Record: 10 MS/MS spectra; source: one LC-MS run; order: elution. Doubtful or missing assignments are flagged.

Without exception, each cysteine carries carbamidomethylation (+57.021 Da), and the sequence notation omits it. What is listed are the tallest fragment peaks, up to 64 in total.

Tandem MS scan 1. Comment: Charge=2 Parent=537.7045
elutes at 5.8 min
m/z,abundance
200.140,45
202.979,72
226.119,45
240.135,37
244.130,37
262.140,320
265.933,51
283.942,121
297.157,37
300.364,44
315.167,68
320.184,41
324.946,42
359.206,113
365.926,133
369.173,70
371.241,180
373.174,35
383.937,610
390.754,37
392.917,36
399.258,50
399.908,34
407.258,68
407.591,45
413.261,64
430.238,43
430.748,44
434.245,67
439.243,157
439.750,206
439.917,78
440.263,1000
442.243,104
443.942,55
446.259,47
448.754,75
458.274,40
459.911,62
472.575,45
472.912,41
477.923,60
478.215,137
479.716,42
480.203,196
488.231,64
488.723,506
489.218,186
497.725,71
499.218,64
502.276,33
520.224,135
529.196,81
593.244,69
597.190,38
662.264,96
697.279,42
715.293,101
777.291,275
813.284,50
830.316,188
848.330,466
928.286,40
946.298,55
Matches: {"KADS[Phospho]DSEDK": "99%"}
Calculated monoisotopic mass: 1073.3914 Da
Precursor error: +2.8 ppm
Protein: Chromobox protein homolog 1 (CBX1, P83916)
Taxon: Homo sapiens
Observed mass: 1073.394 Da
Identified fragments:
| m/z | ion |
|---|---|
| 200.14 | b2 |
| 244.13 | y2-H2O |
| 262.14 | y2 |
| 297.16 | b3-H2O |
| 315.17 | b3 |
| 373.17 | y3-H2O |
| 478.22 | y4 |
| 488.72 | prec-H3PO4++ |
| 499.22 | b5-H3PO4 |
| 529.20 | prec-NH3++ |
| 593.24 | y5 |
| 597.19 | b5 |
| 662.26 | y6-H3PO4 |
| 715.29 | b7-H3PO4 |
| 777.29 | y7-H3PO4 |
| 830.32 | b8-H3PO4 |
| 848.33 | y8-H3PO4 |
| 928.29 | b8 |
| 946.30 | y8 |

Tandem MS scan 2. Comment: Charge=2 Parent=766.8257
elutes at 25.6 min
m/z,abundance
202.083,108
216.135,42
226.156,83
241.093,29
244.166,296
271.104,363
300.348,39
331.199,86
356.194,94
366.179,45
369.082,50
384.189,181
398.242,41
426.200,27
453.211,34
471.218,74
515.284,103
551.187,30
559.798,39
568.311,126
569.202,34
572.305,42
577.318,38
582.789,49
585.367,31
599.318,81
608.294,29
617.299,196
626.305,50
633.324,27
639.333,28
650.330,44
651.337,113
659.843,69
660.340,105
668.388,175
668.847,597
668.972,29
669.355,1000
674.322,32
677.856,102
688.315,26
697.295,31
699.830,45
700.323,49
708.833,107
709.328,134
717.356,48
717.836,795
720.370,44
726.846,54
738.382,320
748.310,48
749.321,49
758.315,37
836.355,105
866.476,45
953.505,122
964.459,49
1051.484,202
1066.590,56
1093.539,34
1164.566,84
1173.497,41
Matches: {"SNS[Phospho]ISKS[Phospho]PGPSSPK": "95%"}
Calculated monoisotopic mass: 1531.6321 Da
Precursor error: +3.1 ppm
Protein: LIM domain kinase 2 (LIMK2, P53671)
Taxon: Homo sapiens
Observed mass: 1531.637 Da
Identified fragments:
| m/z | ion |
|---|---|
| 202.08 | b2 |
| 216.14 | int. SK |
| 226.16 | y2-H2O |
| 244.17 | y2 |
| 271.10 | b3-H3PO4 |
| 331.20 | y3 |
| 369.08 | b3 |
| 384.19 | b4-H3PO4 |
| 426.20 | int. PGPSS |
| 471.22 | b5-H3PO4 |
| 515.28 | y5 |
| 551.19 | b5-H2O |
| 569.20 | b5 |
| 572.31 | y6 |
| 582.79 | y11++ |
| 599.32 | b6-H3PO4 |
| 617.30 | y12-H3PO4++ |
| 669.36 | y7 |
| 674.32 | y13-H3PO4++ |
| 697.30 | b6 |
| 717.84 | prec-H3PO4++ |
| 738.38 | y8-H3PO4 |
| 758.32 | prec-NH3++ |
| 836.36 | y8 |
| 866.48 | y9-H3PO4 |
| 953.51 | y10-H3PO4 |
| 964.46 | y9 |
| 1051.48 | y10 |
| 1066.59 | y11-H3PO4 |
| 1164.57 | y11 |

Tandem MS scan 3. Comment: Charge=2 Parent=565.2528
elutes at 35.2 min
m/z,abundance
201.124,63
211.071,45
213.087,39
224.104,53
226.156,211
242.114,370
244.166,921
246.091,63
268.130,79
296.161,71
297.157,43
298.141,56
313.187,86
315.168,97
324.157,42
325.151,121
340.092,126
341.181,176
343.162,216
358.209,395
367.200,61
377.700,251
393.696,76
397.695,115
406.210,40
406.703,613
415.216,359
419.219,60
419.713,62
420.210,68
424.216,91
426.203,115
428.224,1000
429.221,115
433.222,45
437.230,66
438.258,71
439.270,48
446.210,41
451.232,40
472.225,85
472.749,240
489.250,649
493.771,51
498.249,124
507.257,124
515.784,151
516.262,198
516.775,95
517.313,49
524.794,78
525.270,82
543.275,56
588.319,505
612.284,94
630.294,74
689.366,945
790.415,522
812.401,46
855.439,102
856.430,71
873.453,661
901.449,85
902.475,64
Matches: {"SAT[Phospho]TTVMNPK": "90%", "S[Phospho]ATTTVMNPK": "5%"}
Too few site-determining ions to place the modification firmly.
Calculated monoisotopic mass: 1128.4886 Da
Precursor error: +2.1 ppm
Protein: Integrin beta-2 (ITGB2, P05107)
Taxon: Homo sapiens
Observed mass: 1128.491 Da
Identified fragments, taking the likeliest candidate:
| m/z | ion |
|---|---|
| 201.12 | int. TV |
| 226.16 | y2-H2O |
| 242.11 | b3-H3PO4 |
| 244.17 | y2 |
| 246.09 | int. MN |
| 340.09 | b3 |
| 341.18 | y3-NH3 |
| 343.16 | b4-H3PO4 |
| 358.21 | y3 |
| 437.23 | y8-H3PO4++ |
| 446.21 | int. TVMN |
| 472.23 | y4-NH3 |
| 472.75 | y9-H3PO4++ |
| 489.25 | y4 |
| 516.26 | prec-H3PO4++ |
| 543.28 | b6-H3PO4 |
| 588.32 | y5 |
| 689.37 | y6 |
| 790.42 | y7 |
| 873.45 | y8-H3PO4 |

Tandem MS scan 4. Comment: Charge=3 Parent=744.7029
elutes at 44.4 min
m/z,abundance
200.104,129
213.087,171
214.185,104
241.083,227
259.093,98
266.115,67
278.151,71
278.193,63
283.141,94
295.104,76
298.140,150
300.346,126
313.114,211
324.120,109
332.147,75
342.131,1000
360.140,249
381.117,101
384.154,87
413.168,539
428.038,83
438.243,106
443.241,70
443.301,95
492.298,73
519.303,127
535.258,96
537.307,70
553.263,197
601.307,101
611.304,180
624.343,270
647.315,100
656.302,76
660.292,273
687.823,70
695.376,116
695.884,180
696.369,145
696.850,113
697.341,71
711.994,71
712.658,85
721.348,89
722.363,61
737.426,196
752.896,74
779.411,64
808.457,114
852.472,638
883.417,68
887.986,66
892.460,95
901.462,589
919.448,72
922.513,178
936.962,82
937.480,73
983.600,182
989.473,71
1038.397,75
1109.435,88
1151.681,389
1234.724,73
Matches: {"[Acetyl]-SETAPAETAT[Phospho]PAPVEKSPAKK": "80%", "[Acetyl]-SETAPAET[Phospho]ATPAPVEKSPAKK": "5%"}
Too few site-determining ions to place the modification firmly.
Protein: Histone H1.5 (H1-5, P16401)
Taxon: Homo sapiens
Observed mass: 2231.087 Da
Identified fragments, taking the likeliest candidate:
| m/z | ion |
|---|---|
| 241.08 | b2-H2O |
| 259.09 | b2 |
| 298.14 | int. PAE |
| 332.15 | a3 |
| 342.13 | b3-H2O |
| 360.14 | b3 |
| 413.17 | b4-H2O |
| 443.30 | y4 |
| 492.30 | y9++ |
| 519.30 | y10-NH3++ |
| 752.90 | y14++ |
| 852.47 | y17-H3PO4++ |
| 887.99 | y18-H3PO4++ |
| 892.46 | y17-H2O++ |
| 901.46 | y17++ |
| 983.60 | y9 |
| 1151.68 | y11 |
| 1234.72 | y12-H3PO4 |

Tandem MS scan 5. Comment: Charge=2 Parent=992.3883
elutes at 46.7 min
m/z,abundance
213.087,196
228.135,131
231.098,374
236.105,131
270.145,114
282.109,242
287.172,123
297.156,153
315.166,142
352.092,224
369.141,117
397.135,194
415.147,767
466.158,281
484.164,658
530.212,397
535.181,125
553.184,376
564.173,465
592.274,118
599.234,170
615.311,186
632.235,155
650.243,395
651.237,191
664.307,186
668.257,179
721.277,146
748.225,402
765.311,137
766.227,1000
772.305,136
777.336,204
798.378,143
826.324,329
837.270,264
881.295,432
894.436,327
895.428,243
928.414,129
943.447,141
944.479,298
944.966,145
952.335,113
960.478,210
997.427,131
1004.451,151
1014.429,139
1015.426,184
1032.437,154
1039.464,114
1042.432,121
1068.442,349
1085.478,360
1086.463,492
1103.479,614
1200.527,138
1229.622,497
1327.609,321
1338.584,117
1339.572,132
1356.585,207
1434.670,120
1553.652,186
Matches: {"LGGSPTNGNSM[Oxidation]APSS[Phospho]PDSDP": "80%", "LGGSPTNGNSM[Oxidation]APS[Phospho]SPDSDP": "5%"}
Too few site-determining ions to place the modification firmly.
Observed mass: 1982.762 Da
Identified fragments, taking the likeliest candidate:
| m/z | ion |
|---|---|
| 213.09 | y2-H2O |
| 228.14 | b3 |
| 231.10 | y2 |
| 287.17 | a4 |
| 297.16 | b4-H2O |
| 315.17 | b4 |
| 352.09 | int. PSS[Phospho] |
| 415.15 | y4-H2O |
| 530.21 | y5 |
| 564.17 | int. PSS[Phospho]PD |
| 599.23 | y6-H3PO4 |
| 766.23 | y7-H2O |
| 798.38 | b9 |
| 881.30 | y8 |
| 952.34 | y9 |
| 1004.45 | a11 |
| 1014.43 | b11-H2O |
| 1015.43 | b11-NH3 |
| 1032.44 | b11 |
| 1085.48 | b12-H2O |
| 1086.46 | b12-NH3 |
| 1103.48 | b12 |
| 1200.53 | b13 |
| 1356.59 | b15-H3PO4 |

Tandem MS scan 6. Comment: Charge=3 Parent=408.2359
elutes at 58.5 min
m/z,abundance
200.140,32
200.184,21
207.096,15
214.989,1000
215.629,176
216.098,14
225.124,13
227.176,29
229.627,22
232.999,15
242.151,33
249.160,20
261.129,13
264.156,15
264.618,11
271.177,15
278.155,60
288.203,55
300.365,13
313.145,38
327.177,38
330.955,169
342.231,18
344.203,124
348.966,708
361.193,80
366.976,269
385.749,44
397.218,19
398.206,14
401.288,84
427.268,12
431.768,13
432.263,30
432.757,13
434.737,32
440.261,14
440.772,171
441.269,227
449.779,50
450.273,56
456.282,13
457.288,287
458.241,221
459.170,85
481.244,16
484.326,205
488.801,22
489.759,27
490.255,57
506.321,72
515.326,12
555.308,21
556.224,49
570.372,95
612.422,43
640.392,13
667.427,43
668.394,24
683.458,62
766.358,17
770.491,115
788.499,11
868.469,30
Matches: {"LLQSAKT[Phospho]ILR": "98%"}
Calculated monoisotopic mass: 1221.6846 Da
Precursor error: +1.0 ppm
Protein: Eukaryotic elongation factor 2 kinase (EEF2K, O00418)
Taxon: Homo sapiens
Observed mass: 1221.686 Da
Identified fragments:
| m/z | ion |
|---|---|
| 227.18 | b2 |
| 271.18 | y2-NH3 |
| 288.20 | y2 |
| 342.23 | y6-H3PO4++ |
| 385.75 | y7-H3PO4++ |
| 401.29 | y3 |
| 434.74 | y7++ |
| 449.78 | y8-H3PO4++ |
| 484.33 | y4-H3PO4 |
| 489.76 | y8-H2O++ |
| 490.26 | y8-NH3++ |
| 506.32 | y9-H3PO4++ |
| 555.31 | y9++ |
| 612.42 | y5-H3PO4 |
| 683.46 | y6-H3PO4 |
| 770.49 | y7-H3PO4 |
| 868.47 | y7 |

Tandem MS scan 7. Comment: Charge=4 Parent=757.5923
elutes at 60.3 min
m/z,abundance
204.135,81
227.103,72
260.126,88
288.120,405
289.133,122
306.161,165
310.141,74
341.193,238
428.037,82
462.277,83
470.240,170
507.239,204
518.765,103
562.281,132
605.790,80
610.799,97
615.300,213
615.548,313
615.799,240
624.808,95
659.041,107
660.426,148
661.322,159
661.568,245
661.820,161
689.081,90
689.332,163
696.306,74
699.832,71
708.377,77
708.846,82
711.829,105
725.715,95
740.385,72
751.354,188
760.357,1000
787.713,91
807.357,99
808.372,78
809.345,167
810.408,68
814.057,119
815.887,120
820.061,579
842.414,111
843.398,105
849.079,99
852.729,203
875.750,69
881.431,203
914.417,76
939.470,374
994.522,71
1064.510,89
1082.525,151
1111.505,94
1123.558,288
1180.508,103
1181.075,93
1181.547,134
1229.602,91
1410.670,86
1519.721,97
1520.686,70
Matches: {"TGEPSPPHDILHEPPDVVS[Phospho]DDEKDHGK": "90%"}
Calculated monoisotopic mass: 3026.3295 Da
Precursor error: +3.5 ppm
Protein: RalA-binding protein 1 (RALBP1, Q15311)
Taxon: Homo sapiens
Observed mass: 3026.340 Da
Identified fragments:
| m/z | ion |
|---|---|
| 204.14 | y2 |
| 260.13 | a3 |
| 288.12 | b3 |
| 310.14 | int. PPD |
| 341.19 | y3 |
| 507.24 | b10-H2O++ |
| 605.79 | y11-H3PO4++ |
| 711.83 | y13-H3PO4++ |
| 760.36 | y14-H3PO4++ |
| 809.35 | y14++ |
| 1111.51 | y10-H3PO4 |
| 1410.67 | b13 |

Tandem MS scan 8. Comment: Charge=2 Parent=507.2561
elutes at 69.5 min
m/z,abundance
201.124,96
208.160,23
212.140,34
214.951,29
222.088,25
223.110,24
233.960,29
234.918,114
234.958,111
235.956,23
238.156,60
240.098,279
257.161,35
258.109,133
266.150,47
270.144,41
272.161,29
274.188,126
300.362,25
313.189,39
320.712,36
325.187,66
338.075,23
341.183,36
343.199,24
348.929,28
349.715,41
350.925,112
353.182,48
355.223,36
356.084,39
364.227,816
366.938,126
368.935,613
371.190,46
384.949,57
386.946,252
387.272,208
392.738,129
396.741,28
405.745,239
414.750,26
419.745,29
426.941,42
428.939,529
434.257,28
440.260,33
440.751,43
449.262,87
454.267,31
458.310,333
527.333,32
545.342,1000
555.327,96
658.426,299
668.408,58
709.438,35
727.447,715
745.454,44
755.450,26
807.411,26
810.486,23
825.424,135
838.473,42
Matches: {"STS[Phospho]LSALVR": "99%"}
Calculated monoisotopic mass: 1012.4954 Da
Precursor error: +2.2 ppm
Protein: DENN domain-containing protein 4C (DENND4C, Q5VZ89)
Taxon: Homo sapiens
Observed mass: 1012.498 Da
Identified fragments:
| m/z | ion |
|---|---|
| 201.12 | int. LS |
| 257.16 | y2-NH3 |
| 258.11 | b3-H3PO4 |
| 272.16 | int. LSA |
| 274.19 | y2 |
| 320.71 | y6-H2O++ |
| 338.08 | b3-H2O |
| 356.08 | b3 |
| 364.23 | y7-H3PO4++ |
| 371.19 | b4-H3PO4 |
| 387.27 | y3 |
| 414.75 | y8-H3PO4++ |
| 458.31 | y4 |
| 527.33 | y5-H2O |
| 545.34 | y5 |
| 658.43 | y6 |
| 727.45 | y7-H3PO4 |
| 807.41 | y7-H2O |
| 825.42 | y7 |

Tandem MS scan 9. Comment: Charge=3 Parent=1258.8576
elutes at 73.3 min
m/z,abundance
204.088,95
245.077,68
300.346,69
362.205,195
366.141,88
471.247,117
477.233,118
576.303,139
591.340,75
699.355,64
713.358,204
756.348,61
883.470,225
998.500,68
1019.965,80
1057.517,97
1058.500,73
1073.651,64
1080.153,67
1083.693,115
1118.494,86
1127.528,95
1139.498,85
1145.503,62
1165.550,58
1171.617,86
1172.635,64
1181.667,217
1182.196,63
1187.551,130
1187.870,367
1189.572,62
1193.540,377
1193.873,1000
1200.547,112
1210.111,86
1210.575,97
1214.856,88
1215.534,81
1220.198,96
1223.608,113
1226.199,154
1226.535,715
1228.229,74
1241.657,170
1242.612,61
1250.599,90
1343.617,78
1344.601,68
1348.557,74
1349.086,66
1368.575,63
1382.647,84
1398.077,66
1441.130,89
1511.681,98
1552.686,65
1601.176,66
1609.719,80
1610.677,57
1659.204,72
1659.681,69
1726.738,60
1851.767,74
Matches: {"ILDELDKDDSTHESLS[Phospho]QES[Phospho]ESEEDGIHVDSQK": "45%", "ILDELDKDDSTHES[Phospho]LSQES[Phospho]ESEEDGIHVDSQK": "20%", "ILDELDKDDSTHES[Phospho]LS[Phospho]QESESEEDGIHVDSQK": "15%"}
Too few site-determining ions to place the modification firmly.
Observed mass: 3773.551 Da
Identified fragments, taking the likeliest candidate:
| m/z | ion |
|---|---|
| 362.21 | y3 |
| 471.25 | b4 |
| 477.23 | y4 |
| 576.30 | y5 |
| 699.36 | b6 |
| 713.36 | y6 |
| 756.35 | b13++ |
| 883.47 | y8 |
| 998.50 | y9 |
| 1057.52 | b9 |
| 1127.53 | y10 |
| 1226.20 | prec-H3PO4+++ |
| 1343.62 | y12 |
| 1382.65 | b12 |
| 1511.68 | b13 |

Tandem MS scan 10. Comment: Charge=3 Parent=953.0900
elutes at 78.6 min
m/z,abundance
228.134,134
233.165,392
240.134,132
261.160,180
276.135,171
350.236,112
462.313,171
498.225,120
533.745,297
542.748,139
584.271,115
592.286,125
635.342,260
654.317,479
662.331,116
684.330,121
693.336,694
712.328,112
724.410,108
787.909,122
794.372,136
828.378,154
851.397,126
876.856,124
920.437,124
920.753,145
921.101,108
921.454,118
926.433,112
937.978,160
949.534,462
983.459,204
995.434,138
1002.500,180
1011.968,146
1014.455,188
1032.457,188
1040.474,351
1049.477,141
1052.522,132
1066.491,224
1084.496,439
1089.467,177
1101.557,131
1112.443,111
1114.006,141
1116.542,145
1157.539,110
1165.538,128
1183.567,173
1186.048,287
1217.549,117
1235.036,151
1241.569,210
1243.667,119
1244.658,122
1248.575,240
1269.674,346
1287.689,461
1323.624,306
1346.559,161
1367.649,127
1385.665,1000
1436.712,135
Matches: {"IFQGSFGGPTLYENPHYQS[Phospho]PNMHR": "99%"}
Calculated monoisotopic mass: 2856.2479 Da
Precursor error: +0.1 ppm
Protein: Ribosome biogenesis protein BRX1 homolog (BRIX1, Q8TDN6)
Taxon: Homo sapiens
Observed mass: 2856.248 Da
Identified fragments:
| m/z | ion |
|---|---|
| 233.17 | a2 |
| 261.16 | b2 |
| 654.32 | y5 |
| 662.33 | b6-H2O |
| 794.37 | b8 |
| 851.40 | y7-H3PO4 |
| 876.86 | y13++ |
| 920.44 | prec-H3PO4+++ |
| 983.46 | y16-H3PO4++ |
| 1011.97 | y17-H3PO4++ |
| 1014.46 | y8-H3PO4 |
| 1032.46 | y16++ |
| 1040.47 | y18-H3PO4++ |
| 1089.47 | y18++ |
| 1112.44 | y8 |
| 1114.01 | y19-H3PO4++ |
| 1157.54 | y20-H3PO4++ |
| 1186.05 | y21-H3PO4++ |
| 1235.04 | y21++ |
| 1248.58 | y10-H3PO4 |
| 1323.62 | y23-H3PO4++ |
| 1346.56 | y10 |

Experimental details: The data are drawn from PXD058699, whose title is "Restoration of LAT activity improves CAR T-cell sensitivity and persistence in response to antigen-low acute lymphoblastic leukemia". The sample comes from Homo sapiens. The study asks why CD22BBz CAR T-cells respond poorly to antigen-low leukemia, using SILAC phosphoproteomics. CD22BBz CAR Jurkat cells were co-incubated for 15 minutes with NALM6 cells expressing wild-type or low CD22. Heavy and light CAR-Jurkat cells were mixed per replicate, with label-flip in two of four replicates. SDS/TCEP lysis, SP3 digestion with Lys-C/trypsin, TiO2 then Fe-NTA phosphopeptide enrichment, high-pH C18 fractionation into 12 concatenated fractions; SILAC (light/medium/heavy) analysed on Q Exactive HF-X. Recorded for this sample: strain: Jurkat (CD22BBz CAR clone) co-incubated with NALM6; material: cells; time: 15 min co-incubation; extract: phosphopeptides (TiO2 and Fe-NTA enrichment); fraction: high pH fraction 11. The protein sample was treated with trypsin for digestion. For these measurements the instrument was Q Exactive HF-X and fragmentation was done by HCD.